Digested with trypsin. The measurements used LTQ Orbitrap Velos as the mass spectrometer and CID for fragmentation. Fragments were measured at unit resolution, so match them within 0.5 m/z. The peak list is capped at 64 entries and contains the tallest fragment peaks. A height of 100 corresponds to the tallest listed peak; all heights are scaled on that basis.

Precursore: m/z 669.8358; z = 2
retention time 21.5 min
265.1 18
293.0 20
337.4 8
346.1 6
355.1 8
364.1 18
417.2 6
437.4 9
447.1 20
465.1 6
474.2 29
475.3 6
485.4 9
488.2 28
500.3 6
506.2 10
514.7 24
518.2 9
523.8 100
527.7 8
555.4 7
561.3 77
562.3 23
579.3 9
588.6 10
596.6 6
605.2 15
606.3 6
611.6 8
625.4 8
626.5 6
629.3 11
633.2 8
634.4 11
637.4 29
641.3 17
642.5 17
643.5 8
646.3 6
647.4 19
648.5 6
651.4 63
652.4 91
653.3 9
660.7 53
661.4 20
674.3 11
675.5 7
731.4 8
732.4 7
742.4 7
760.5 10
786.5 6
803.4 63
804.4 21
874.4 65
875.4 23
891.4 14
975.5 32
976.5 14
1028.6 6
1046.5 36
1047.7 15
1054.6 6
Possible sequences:
#1 YEATAEISGGGKR: 99%
PTMs: none | Chemical formula: C56H91N17O21 | Precursor mass error: -0.4 ppm | Backbone bonds with an ion: 8 of 12 | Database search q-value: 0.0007 | Observed mass: 1337.657 Da | Order not fixed by the main ion series: Y1-E2, G10-R13
Matched peaks:
y4	417.2
y5	474.2
y6	561.3
y7	674.3
y8	803.4
y9	874.4
y10	975.5
y10²⁺	488.2
y11	1046.5
y11²⁺	523.8
b2	293.0
b3	364.1
b4	465.1
y11-H2O	1028.6
b3-H2O	346.1
b4-H2O	447.1
b5-H2O	518.2
a2	265.1
precursor-H2O²⁺	660.7
y5 13C	475.3
y6 13C	562.3
y8 13C	804.4
y9 13C	875.4
y10 13C	976.5
y11 13C	1047.7